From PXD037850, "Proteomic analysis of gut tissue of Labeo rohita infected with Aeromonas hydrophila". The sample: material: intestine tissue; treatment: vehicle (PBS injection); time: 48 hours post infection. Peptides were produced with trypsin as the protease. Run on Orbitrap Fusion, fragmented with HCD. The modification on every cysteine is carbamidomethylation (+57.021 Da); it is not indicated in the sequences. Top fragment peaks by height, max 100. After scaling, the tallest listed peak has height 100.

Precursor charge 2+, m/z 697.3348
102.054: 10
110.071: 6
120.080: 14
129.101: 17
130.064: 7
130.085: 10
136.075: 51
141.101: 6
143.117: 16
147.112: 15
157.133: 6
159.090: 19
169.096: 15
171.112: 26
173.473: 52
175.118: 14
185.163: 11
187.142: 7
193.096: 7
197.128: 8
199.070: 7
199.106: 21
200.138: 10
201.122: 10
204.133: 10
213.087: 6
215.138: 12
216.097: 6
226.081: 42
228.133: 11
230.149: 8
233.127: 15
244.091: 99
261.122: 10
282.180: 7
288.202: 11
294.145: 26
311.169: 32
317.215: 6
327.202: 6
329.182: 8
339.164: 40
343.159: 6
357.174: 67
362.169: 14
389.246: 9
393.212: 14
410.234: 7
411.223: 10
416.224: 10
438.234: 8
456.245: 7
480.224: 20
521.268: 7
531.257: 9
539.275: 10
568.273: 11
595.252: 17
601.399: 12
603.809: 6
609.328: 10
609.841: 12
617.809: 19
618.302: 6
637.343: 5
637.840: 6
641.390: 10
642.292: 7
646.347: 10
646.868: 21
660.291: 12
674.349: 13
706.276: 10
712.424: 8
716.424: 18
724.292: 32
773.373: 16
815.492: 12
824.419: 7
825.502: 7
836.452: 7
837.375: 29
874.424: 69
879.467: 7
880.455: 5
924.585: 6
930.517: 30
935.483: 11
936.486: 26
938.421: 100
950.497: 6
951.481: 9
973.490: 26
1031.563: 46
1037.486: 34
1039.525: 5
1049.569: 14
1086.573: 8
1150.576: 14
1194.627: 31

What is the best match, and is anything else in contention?
ENLVTIEDWM[Oxidation]K, probability 99%

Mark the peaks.
102.054 a1, 129.101 y1-H2O, 130.085 y1-NH3, 147.112 y1, 159.090 imm(W), 216.097 a2, 226.081 b2-H2O, 230.149 y2-CH4SO, 244.091 b2, 294.145 y2, 327.202 int(NLV), 329.182 a3, 339.164 b3-H2O, 357.174 b3, 416.224 y3-CH4SO, 438.234 b4-H2O, 456.245 b4, 480.224 y3, 531.257 y4-CH4SO, 539.275 b5-H2O, 595.252 y4, 660.291 y5-CH4SO, 706.276 y5-H2O, 724.292 y5, 773.373 y6-CH4SO, 837.375 y6, 874.424 y7-CH4SO, 938.421 y7, 973.490 y8-CH4SO, 1037.486 y8, 1086.573 y9-CH4SO, 1150.576 y9

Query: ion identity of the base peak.
At m/z 938.421: y7, corresponding to the last 7 residues (TIEDWMK), charge 1+.

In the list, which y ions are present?
y1, y2, y3, y4, y5, y6, y7, y8 and y9.

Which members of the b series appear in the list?
b2, b3 and b4.

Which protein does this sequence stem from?
Glutathione S-transferase (ROHU_018954, A0A498NEU1), residues 39 to 49; number of other genes with the same peptide: 1.